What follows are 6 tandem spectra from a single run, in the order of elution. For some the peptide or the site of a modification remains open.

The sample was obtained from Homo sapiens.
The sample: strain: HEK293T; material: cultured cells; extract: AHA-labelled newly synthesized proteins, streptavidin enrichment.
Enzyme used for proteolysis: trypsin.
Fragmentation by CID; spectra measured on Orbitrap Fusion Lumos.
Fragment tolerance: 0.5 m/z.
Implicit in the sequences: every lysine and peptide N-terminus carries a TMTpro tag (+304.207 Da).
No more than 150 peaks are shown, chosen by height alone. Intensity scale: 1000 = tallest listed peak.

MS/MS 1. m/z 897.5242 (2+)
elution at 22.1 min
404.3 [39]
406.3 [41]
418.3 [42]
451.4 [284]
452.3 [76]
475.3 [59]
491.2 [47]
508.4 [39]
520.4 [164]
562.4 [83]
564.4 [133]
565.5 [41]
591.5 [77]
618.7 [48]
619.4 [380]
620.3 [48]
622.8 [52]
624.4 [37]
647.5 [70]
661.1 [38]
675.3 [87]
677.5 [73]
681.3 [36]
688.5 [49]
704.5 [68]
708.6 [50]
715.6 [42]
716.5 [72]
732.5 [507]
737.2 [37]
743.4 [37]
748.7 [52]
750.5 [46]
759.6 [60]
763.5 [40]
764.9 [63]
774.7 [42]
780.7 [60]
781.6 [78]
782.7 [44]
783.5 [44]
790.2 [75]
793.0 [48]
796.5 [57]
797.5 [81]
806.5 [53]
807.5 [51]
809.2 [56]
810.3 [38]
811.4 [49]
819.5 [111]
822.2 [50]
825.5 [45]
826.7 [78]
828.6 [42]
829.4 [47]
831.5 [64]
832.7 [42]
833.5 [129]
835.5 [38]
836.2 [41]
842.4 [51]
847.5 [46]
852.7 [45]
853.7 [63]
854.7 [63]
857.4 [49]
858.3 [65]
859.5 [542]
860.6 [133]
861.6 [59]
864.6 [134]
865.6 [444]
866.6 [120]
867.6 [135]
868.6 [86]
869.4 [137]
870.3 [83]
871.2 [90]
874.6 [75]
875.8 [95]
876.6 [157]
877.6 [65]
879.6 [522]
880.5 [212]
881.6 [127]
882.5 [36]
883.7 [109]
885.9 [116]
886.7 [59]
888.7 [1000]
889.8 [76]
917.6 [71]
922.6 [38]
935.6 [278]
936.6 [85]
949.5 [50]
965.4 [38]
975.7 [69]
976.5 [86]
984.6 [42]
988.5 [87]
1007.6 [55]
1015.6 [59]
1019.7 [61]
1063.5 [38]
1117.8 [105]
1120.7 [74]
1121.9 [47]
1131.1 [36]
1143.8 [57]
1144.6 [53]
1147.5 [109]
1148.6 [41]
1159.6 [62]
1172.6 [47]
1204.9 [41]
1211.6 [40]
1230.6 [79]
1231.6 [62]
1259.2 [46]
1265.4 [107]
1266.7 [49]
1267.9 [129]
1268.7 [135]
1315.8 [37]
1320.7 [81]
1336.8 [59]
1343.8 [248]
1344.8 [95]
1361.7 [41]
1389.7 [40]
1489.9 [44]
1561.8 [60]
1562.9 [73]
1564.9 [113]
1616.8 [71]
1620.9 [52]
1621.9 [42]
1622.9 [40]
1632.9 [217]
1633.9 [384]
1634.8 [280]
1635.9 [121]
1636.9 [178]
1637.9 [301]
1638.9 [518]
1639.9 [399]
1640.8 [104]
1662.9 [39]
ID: WRPDEEILK
Probability correct: 99%
Close rivals: none found
Fragment assignments: y1 at 451.4, y1 iso1 at 452.3, y2 at 564.4, y2 iso1 at 565.5, a2 at 619.4, b2 at 647.5, y3 at 677.5, a3 at 716.5, y4 at 806.5, b4 at 859.5, b4 iso1 at 860.6, prec-H2O(2+) at 888.7, y5-H2O at 917.6, y5 at 935.6, y5 iso1 at 936.6, b5 at 988.5, y7 at 1147.5, y7 iso1 at 1148.6, b7 at 1230.6, b7 iso1 at 1231.6, b8 at 1343.8, b8 iso1 at 1344.8

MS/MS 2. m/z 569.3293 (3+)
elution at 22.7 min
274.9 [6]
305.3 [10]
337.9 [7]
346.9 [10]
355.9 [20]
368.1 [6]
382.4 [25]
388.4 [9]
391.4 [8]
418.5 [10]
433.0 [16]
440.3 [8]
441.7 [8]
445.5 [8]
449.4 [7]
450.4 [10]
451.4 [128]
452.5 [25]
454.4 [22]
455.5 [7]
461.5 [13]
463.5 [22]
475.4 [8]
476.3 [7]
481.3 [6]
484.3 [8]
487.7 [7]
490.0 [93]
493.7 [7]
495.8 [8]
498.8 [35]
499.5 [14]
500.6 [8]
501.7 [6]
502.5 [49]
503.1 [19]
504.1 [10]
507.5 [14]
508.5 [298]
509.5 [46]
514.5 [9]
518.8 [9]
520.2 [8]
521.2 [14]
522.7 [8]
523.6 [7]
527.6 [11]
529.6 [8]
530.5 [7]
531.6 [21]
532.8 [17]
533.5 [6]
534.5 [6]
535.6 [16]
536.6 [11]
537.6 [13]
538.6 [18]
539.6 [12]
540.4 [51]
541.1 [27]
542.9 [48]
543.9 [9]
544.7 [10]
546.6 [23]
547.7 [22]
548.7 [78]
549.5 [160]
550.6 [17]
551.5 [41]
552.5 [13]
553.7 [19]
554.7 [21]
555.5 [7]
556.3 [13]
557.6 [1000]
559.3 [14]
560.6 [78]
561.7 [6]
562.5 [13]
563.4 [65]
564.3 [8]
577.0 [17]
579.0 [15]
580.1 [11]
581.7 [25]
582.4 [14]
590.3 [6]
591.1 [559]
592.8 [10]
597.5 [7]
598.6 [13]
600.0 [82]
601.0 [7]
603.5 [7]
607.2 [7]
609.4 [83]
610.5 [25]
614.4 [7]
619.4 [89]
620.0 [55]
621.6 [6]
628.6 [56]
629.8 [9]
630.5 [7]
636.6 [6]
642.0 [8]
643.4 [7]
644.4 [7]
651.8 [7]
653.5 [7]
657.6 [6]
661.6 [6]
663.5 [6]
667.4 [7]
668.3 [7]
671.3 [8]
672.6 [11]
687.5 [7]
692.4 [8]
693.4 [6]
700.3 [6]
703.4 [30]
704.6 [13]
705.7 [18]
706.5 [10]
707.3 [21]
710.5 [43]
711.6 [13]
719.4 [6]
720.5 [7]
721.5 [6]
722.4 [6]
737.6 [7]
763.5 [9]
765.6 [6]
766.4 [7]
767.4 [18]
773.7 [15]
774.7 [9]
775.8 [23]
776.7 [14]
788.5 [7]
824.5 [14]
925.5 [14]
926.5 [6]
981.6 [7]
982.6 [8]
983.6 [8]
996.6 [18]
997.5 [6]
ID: IYWGTATTGK
Probability correct: 90%
Close rivals: none found
Fragment assignments: y5-H2O(2+) at 382.4, y1 at 451.4, y1 iso1 at 452.5, b5-H2O(2+) at 454.4, b5(2+) at 463.5, b6-H2O(2+) at 490.0, b6(2+) at 498.8, y2 at 508.5, y2 iso1 at 509.5, b7-H2O(2+) at 540.4, b7(2+) at 549.5, b8-H2O(2+) at 591.1, b8(2+) at 600.0, y3 at 609.4, y3 iso1 at 610.5, b9-H2O(2+) at 619.4, b9(2+) at 628.6, y4 at 710.5, y4 iso1 at 711.6

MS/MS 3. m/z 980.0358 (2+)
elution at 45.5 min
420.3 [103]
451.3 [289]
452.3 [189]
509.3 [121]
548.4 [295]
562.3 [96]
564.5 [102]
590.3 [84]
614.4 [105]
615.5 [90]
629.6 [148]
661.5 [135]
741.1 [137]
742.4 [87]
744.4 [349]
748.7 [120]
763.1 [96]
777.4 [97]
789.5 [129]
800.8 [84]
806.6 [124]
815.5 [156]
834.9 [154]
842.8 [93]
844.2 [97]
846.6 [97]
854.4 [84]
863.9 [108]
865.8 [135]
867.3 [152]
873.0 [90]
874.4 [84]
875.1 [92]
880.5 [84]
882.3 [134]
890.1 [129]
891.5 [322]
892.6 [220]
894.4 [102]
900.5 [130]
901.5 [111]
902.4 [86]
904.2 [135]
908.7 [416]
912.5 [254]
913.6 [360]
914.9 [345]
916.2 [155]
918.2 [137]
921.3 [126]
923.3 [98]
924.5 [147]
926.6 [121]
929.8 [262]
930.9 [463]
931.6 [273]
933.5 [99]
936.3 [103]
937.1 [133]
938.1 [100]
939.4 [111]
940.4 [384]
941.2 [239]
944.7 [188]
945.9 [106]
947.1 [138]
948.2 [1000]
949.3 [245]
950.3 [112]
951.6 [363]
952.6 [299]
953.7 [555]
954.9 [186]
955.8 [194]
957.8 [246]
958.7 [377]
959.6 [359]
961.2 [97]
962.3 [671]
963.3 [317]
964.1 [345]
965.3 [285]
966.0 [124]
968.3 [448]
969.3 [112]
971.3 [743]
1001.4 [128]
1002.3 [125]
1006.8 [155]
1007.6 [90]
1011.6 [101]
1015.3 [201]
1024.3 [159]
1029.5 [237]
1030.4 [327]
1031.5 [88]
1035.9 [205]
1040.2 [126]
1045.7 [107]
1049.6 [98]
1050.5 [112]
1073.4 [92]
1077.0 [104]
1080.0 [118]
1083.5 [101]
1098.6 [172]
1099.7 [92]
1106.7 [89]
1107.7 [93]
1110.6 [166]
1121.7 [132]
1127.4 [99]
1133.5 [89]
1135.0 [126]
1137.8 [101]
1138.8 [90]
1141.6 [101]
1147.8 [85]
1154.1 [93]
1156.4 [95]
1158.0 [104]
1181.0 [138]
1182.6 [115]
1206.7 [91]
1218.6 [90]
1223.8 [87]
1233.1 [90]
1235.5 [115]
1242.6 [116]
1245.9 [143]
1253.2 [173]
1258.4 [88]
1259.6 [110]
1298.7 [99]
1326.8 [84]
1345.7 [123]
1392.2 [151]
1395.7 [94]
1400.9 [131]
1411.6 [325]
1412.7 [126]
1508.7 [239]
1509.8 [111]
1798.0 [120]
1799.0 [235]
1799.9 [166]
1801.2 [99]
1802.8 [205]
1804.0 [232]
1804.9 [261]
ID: EQVSISSFYYK
Probability correct: 90%
Close rivals: none found
Fragment assignments: y1 at 451.3, b2 at 562.3, y2 at 614.4, b3 at 661.5, y3 at 777.4, y4 at 924.5, prec-H2O(2+) at 971.3, y5 at 1011.6, y6 at 1098.6, y6 iso1 at 1099.7, b8 at 1182.6, y8 at 1298.7, b9 at 1345.7, b10 at 1508.7, b10 iso1 at 1509.8

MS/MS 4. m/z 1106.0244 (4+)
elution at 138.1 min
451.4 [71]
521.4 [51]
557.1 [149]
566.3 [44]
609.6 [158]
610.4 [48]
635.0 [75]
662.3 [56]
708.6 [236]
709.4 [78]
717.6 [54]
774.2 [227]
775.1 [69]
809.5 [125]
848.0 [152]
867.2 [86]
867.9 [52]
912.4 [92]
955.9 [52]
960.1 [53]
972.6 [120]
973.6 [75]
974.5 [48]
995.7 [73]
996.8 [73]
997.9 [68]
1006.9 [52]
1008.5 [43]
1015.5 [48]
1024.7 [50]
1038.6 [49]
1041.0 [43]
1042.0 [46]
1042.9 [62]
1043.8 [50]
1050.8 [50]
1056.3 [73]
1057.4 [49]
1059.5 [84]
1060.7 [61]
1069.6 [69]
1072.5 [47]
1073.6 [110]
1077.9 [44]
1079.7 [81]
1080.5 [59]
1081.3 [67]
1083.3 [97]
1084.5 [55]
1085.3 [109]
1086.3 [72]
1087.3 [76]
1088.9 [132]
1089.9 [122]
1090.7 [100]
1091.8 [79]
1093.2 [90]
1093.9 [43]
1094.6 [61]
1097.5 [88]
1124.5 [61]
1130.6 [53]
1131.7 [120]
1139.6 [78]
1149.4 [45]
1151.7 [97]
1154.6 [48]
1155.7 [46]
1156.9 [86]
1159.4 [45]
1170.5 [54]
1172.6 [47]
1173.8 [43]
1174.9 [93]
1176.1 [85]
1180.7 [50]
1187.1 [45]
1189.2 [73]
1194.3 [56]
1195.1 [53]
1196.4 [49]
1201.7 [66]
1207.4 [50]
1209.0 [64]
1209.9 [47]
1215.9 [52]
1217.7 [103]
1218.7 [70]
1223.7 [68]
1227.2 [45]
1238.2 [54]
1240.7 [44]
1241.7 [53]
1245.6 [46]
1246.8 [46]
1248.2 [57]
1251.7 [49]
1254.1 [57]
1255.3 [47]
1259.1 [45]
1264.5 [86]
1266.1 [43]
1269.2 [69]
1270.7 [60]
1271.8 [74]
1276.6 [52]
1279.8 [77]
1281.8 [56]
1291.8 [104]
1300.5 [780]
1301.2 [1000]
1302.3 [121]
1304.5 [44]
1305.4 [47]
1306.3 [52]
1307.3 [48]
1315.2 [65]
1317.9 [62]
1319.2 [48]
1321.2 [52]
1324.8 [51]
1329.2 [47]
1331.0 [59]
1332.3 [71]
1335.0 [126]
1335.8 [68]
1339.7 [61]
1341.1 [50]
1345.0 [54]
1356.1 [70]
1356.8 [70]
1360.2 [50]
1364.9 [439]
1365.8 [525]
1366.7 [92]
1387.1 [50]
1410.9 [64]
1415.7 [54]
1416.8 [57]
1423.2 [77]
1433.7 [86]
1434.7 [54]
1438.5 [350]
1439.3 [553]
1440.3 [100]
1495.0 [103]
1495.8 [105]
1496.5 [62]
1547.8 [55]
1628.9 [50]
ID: LEDFYSASSELFEPYYGEGGIDGDGDITRPENISAFR
Probability correct: 90%
Close rivals: none found
Fragment assignments: b8(2+) at 609.6, b4 at 809.5, y24(3+) at 867.2, b5 at 972.6, b5 iso1 at 973.6, b6 at 1059.5, b6 iso1 at 1060.7, y21-H2O(2+) at 1079.7, y21(2+) at 1088.9, b7 at 1130.6, b8 at 1217.7, b8 iso1 at 1218.7, y24(2+) at 1300.5, y25(2+) at 1364.9, b10 at 1433.7, b10 iso1 at 1434.7, y26(2+) at 1438.5, y27(2+) at 1495.0

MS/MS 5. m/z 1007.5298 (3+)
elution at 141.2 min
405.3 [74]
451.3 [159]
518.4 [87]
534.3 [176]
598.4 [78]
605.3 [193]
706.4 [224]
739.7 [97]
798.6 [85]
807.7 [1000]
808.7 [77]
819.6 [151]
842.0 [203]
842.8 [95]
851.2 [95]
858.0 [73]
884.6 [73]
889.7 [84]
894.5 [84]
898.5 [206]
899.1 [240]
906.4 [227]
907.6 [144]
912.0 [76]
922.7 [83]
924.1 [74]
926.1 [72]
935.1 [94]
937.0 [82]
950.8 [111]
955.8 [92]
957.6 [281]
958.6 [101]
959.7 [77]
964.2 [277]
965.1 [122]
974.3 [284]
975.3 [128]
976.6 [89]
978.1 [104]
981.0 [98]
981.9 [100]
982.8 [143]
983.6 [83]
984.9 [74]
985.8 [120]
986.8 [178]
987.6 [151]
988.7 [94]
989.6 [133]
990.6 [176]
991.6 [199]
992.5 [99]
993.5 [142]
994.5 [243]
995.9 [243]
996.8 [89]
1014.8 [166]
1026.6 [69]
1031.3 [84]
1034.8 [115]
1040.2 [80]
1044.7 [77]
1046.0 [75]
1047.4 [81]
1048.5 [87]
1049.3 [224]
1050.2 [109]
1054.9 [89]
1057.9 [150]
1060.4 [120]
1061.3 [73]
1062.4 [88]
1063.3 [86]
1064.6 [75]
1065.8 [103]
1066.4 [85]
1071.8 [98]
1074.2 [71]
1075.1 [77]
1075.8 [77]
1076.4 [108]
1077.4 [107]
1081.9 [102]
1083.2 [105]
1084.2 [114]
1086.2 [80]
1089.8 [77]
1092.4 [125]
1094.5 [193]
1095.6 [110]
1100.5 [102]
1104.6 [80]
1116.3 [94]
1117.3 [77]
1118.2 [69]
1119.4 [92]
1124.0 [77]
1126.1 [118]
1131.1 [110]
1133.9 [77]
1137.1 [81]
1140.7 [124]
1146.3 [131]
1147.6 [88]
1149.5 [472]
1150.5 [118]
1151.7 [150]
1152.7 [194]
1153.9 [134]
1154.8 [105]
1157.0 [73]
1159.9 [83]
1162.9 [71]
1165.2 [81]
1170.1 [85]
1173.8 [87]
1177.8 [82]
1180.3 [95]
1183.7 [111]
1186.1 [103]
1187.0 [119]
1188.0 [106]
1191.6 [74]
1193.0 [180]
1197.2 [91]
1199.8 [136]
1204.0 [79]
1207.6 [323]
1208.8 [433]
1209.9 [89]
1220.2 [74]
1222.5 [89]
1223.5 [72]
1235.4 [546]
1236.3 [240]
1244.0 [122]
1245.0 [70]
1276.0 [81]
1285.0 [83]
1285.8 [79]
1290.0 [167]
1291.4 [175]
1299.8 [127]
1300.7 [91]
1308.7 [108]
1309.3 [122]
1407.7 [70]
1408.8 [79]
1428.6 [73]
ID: NVPNTALTALENASILTSSLTAEDDR
Probability correct: 99%
Close rivals: none found
Fragment assignments: y3 at 405.3, b2 at 518.4, y4 at 534.3, b3-NH3 at 598.4, y5 at 605.3, y6 at 706.4, b13(2+) at 807.7, b14(2+) at 851.2, b6-NH3 at 884.6, y8 at 906.4, b16(2+) at 964.2, y9 at 993.5, b17(2+) at 1014.8, y10 at 1094.5, y10 iso1 at 1095.6, b20-H2O(2+) at 1149.5, y11 at 1207.6, b21(2+) at 1208.8, b22-H2O(2+) at 1235.4, b10 at 1299.8, b10 iso1 at 1300.7, y13 at 1407.7

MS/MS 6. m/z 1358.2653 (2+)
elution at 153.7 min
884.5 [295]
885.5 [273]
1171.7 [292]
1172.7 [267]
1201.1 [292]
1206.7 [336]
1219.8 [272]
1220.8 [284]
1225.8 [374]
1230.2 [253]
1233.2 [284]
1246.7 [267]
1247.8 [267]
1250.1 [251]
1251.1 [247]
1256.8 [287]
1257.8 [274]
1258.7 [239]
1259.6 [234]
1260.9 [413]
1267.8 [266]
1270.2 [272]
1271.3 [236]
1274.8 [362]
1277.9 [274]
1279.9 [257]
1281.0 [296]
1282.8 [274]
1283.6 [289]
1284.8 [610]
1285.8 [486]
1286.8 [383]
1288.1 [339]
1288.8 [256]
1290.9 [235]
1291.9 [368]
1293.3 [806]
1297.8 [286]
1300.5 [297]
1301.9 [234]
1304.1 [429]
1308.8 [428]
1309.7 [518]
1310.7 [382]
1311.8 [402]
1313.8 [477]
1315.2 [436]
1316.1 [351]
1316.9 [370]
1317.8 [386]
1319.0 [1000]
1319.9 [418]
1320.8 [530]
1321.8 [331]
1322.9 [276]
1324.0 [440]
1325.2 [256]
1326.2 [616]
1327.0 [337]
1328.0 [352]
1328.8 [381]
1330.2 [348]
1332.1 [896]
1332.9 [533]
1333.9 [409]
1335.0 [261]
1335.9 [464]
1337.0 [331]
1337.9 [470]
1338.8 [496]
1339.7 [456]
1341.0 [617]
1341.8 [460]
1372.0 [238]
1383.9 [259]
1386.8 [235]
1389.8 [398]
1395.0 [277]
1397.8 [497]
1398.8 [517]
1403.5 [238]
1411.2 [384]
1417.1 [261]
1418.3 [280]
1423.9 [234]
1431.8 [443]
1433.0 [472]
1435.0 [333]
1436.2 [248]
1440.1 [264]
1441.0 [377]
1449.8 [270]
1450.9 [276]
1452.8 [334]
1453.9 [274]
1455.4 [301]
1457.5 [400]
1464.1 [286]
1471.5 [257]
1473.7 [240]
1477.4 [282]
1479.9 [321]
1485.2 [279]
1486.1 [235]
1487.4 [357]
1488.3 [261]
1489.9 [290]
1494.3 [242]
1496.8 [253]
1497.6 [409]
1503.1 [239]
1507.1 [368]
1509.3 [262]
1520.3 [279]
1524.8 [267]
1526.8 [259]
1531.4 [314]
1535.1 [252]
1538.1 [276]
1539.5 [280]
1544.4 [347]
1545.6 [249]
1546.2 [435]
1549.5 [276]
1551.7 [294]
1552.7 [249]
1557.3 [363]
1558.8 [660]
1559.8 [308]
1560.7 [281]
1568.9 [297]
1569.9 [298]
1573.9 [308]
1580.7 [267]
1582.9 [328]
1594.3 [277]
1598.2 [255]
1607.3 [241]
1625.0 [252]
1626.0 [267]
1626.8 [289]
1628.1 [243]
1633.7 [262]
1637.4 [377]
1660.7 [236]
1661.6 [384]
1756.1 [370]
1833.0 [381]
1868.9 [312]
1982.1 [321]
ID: TLYSDTGELIVEELLLNGK
Probability correct: 60%
Close rivals: none found
Fragment assignments: b5 at 884.5, b8 at 1171.7, b8 iso1 at 1172.7, y8 at 1219.8, b9 at 1284.8, b9 iso1 at 1285.8, y9 at 1319.0, y9 iso1 at 1319.9, b10 at 1397.8, b10 iso1 at 1398.8, y10 at 1431.8, y10 iso1 at 1433.0, b11 at 1496.8